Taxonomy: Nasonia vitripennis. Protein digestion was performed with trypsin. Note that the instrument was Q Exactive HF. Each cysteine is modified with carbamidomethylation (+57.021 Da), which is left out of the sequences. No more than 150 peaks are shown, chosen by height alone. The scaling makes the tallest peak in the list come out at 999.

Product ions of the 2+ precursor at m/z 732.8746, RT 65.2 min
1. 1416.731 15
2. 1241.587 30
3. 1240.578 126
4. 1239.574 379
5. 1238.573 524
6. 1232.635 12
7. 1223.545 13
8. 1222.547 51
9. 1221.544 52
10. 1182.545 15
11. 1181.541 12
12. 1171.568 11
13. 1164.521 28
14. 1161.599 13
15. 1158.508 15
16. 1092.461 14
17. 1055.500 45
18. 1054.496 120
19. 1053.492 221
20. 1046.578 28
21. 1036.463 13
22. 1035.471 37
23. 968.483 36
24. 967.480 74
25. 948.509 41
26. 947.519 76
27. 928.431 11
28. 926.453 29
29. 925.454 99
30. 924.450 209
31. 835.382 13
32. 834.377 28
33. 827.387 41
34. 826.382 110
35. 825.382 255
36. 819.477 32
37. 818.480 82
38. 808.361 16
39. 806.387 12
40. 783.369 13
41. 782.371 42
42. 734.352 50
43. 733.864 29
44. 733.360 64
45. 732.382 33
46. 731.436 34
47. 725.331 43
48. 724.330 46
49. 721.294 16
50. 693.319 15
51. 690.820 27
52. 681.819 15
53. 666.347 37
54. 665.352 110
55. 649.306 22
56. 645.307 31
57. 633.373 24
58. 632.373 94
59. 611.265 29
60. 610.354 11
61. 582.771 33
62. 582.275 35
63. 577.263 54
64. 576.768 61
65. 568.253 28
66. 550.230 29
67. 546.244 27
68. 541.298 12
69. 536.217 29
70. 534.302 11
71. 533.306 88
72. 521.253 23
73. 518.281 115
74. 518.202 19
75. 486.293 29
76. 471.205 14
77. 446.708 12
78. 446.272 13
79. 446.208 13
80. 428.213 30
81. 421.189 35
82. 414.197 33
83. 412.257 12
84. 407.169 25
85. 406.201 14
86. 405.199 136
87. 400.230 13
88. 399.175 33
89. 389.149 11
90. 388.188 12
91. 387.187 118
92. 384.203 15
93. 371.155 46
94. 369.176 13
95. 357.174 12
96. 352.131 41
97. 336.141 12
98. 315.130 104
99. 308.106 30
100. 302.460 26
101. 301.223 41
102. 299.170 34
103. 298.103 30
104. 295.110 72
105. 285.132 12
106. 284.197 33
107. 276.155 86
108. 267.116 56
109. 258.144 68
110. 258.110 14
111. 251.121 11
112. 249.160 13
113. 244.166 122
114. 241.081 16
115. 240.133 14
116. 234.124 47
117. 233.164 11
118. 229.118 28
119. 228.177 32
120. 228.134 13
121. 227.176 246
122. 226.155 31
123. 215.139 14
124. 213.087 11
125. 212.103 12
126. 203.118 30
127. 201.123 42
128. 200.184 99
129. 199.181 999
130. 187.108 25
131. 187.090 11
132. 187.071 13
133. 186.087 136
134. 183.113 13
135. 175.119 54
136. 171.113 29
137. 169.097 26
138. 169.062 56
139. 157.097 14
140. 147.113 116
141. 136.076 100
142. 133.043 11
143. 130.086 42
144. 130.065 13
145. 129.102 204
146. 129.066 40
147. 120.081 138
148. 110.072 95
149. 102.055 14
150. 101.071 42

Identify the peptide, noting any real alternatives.
LIGQEVCFIEEK
ID confidence: 0.99

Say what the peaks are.
mz,ion
147.113,y1
276.155,y2
405.199,y3
518.281,y4
665.352,y5
825.382,y6
924.450,y7
1053.492,y8
1181.541,y9
1238.573,y10
227.176,b2
284.197,b3
412.257,b4
541.298,b5
129.102,y1-H2O
130.086,y1-NH3
258.144,y2-H2O
387.187,y3-H2O
808.361,y6-NH3
1164.521,y9-NH3
582.275,y9-H2O++
1221.544,y10-NH3
199.181,a2
171.113,IG internal
186.087,GQ internal
201.123,EV-CO internal
229.118,EV internal
258.110,QE internal
299.170,IGQ internal
308.106,CF internal
315.130,GQE internal
389.149,EVC internal
414.197,GQEV internal
421.189,CFI internal
428.213,IGQE internal
536.217,EVCF internal
550.230,CFIE internal
101.071,imm(Q)
102.055,imm(E)
120.081,imm(F)
133.043,imm(C(cam))
187.090,GQ internal M+1
200.184,a2 M+1
228.177,b2 M+1
388.188,y3-H2O M+1
406.201,y3 M+1
826.382,y6 M+1
827.387,y6 M+2
925.454,y7 M+1
926.453,y7 M+2
1054.496,y8 M+1
1055.500,y8 M+2
1182.545,y9 M+1
1222.547,y10-NH3 M+1
1223.545,y10-NH3 M+2
1239.574,y10 M+1
1240.578,y10 M+2
1241.587,y10 M+3

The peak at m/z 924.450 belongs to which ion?
The identity of the m/z 924.450 peak is y7: the last 7 residues (VCFIEEK), charge 1+.